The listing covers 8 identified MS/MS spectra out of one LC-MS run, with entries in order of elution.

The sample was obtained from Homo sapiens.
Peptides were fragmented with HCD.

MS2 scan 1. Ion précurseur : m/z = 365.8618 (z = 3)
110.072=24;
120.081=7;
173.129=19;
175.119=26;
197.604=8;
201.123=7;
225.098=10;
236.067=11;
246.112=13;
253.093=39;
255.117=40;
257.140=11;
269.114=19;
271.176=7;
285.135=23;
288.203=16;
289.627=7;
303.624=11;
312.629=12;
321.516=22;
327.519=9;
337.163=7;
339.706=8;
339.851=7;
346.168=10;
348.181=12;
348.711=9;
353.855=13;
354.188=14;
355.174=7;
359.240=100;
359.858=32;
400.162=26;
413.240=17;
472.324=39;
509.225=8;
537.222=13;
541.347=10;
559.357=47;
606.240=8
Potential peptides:
* DHFHSLAIR, 99%
Explained peaks: y3 at 359.240, y5 at 559.357, b2 at 253.093, y4 at 472.324, p-H2O+++ at 359.858, y1 at 175.119, b3 at 400.162, immonium H at 110.072, internal-HF at 285.135, internal-SL-CO at 173.129, b4++ at 269.114, y7-H2O++ at 413.240, y2 at 288.203, b4 at 537.222, b5++ at 312.629, b5-H2O++ at 303.624, internal-HF-CO at 257.140, a2 at 225.098, y5-H2O at 541.347, y8+++ at 327.519, y6++ at 348.711, y6-H2O++ at 339.706, b5-H2O at 606.240, a4 at 509.225, y2-NH3 at 271.176, immonium F at 120.081, internal-SL at 201.123

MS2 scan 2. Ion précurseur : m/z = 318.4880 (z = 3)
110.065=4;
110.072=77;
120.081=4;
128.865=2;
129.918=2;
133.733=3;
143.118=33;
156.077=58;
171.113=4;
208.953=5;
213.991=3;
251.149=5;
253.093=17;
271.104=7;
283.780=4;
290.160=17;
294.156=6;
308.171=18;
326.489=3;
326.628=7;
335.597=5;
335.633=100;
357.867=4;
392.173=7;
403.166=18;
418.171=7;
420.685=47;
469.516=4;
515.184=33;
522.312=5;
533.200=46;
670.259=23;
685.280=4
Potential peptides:
* LGLHDFDH, 99%
Explained peaks: y5++ at 335.633, immonium H at 110.072, y1 at 156.077, y7++ at 420.685, y4 at 533.200, a2 at 143.118, y4-H2O at 515.184, y5 at 670.259, internal-GLH at 308.171, y2-H2O at 253.093, y5-H2O++ at 326.628, y3 at 418.171, y2 at 271.104, y6++ at 392.173, internal-LH at 251.149, b2 at 171.113, immonium F at 120.081

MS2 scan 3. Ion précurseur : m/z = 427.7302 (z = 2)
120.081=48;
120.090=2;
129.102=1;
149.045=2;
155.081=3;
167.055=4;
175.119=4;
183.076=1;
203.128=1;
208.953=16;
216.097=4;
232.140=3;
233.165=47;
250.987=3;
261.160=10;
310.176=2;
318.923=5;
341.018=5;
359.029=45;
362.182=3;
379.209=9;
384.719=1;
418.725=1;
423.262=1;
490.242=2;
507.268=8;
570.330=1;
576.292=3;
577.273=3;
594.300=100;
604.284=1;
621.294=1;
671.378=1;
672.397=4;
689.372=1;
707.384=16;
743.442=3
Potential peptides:
* FLSQFGR, 99%
Explained peaks: y5 at 594.300, immonium F at 120.081, a2 at 233.165, y6 at 707.384, b2 at 261.160, y3 at 379.209, y4 at 507.268, internal-SQ at 216.097, y1 at 175.119, y3-NH3 at 362.182, y5-H2O at 576.292, y5-NH3 at 577.273, y2 at 232.140, y4-NH3 at 490.242, y6-H2O at 689.372, p-H2O++ at 418.725

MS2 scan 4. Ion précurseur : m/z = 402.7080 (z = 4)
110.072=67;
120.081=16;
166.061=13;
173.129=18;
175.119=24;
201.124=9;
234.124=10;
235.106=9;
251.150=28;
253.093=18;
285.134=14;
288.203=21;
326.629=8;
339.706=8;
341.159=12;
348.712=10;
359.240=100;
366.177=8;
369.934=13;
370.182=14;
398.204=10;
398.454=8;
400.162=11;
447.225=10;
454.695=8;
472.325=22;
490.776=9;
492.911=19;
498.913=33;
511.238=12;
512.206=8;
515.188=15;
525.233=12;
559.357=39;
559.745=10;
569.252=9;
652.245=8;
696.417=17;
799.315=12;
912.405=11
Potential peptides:
* LHDFDHFHSLAIR, 99%
Explained peaks: y3 at 359.240, immonium H at 110.072, y5 at 559.357, y12+++ at 498.913, b2 at 251.150, y1 at 175.119, y4 at 472.325, y2 at 288.203, internal-SL-CO at 173.129, internal-HD at 253.093, y6 at 696.417, immonium F at 120.081, internal-HDFD at 515.188, internal-HF at 285.134, b8++ at 525.233, b7 at 912.405, internal-HDF at 400.162, y6++ at 348.712, b9-H2O++ at 559.745, p-H2O++++ at 398.204, internal-SL at 201.124, y8++ at 490.776, y6-H2O++ at 339.706, p-NH3++++ at 398.454, b3 at 366.177

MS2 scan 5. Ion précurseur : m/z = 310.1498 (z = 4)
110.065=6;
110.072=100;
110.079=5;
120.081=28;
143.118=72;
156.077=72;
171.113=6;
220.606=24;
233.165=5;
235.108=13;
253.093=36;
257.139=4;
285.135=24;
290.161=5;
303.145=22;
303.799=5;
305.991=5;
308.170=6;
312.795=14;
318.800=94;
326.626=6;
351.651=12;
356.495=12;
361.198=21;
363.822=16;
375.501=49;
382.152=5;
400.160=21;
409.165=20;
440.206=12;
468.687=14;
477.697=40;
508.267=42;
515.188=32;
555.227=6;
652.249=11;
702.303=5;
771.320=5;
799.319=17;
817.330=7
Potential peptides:
* LGLHDFDHFH, 99%
Explained peaks: immonium H at 110.072, y7+++ at 318.800, y1 at 156.077, a2 at 143.118, y9+++ at 375.501, y7++ at 477.697, internal-HD at 253.093, internal-HDFD at 515.188, immonium F at 120.081, y3++ at 220.606, y2-H2O at 285.135, y2 at 303.145, y6-H2O++ at 400.160, y6++ at 409.165, y6-H2O at 799.319, y7-H2O++ at 468.687, y5++ at 351.651, y3 at 440.206, y8+++ at 356.495, y6 at 817.330, b2 at 171.113, y4 at 555.227, internal-GLH at 308.170, y5 at 702.303

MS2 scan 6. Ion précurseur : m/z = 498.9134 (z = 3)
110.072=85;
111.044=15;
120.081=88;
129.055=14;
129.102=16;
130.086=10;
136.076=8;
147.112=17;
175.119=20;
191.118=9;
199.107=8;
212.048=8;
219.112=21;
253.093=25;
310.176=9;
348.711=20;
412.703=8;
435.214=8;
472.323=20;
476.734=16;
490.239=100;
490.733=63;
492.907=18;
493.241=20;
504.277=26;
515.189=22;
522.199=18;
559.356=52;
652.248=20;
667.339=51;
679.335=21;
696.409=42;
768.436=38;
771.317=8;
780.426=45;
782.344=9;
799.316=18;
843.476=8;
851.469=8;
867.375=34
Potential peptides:
* HDFDHFHSLAIR, 99%
Explained peaks: immonium F at 120.081, immonium H at 110.072, y5 at 559.356, y6 at 696.409, b2 at 253.093, b4 at 515.189, y11++ at 679.335, y6++ at 348.711, y1 at 175.119, p-NH3+++ at 493.241, y4 at 472.323, b5 at 652.248, p-H2O+++ at 492.907, b6 at 799.316, y7 at 843.476, a6 at 771.317

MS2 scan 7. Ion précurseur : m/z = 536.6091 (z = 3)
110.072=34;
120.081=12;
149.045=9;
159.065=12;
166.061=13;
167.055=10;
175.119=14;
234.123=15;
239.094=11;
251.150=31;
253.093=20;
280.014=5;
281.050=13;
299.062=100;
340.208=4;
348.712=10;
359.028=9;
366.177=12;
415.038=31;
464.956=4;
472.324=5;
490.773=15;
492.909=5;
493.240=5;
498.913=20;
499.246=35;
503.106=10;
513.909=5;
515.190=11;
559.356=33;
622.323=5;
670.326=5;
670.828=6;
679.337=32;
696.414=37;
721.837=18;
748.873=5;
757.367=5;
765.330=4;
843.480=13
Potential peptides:
* LHDFDHFHSLAIR, 99%
Explained peaks: y6 at 696.414, y12+++ 13C at 499.246, immonium H at 110.072, y5 at 559.356, y11++ at 679.337, b2 at 251.150, internal-HD at 253.093, y12+++ at 498.913, y8++ at 490.773, y1 at 175.119, y7 at 843.480, b3 at 366.177, immonium F at 120.081, internal-HDFD at 515.190, y6++ at 348.712, y11-NH3++ at 670.828, y4 at 472.324, y11-H2O++ at 670.326, b6 at 765.330

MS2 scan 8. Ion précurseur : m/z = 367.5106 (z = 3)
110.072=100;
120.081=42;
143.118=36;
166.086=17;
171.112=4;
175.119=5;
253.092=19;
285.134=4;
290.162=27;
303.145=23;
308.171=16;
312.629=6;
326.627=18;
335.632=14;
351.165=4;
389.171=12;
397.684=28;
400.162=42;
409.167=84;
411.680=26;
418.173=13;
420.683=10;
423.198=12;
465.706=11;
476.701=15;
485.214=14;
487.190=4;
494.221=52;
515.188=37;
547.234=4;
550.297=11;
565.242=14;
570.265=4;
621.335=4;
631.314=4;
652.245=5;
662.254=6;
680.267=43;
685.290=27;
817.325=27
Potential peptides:
* LGLHDFDHF, 99%
Explained peaks: immonium H at 110.072, y6++ at 409.167, y8++ at 494.221, y5 at 680.267, immonium F at 120.081, y3-H2O at 400.162, internal-HDFD at 515.188, a2 at 143.118, y6 at 817.325, y2 at 303.145, internal-HD at 253.092, y1 at 166.086, internal-GLH at 308.171, y4 at 565.242, y8-H2O++ at 485.214, y3 at 418.173, internal-GLHD at 423.198, y7++ at 465.706, y5-H2O at 662.254, y4-H2O at 547.234, y2-H2O at 285.134, b2 at 171.112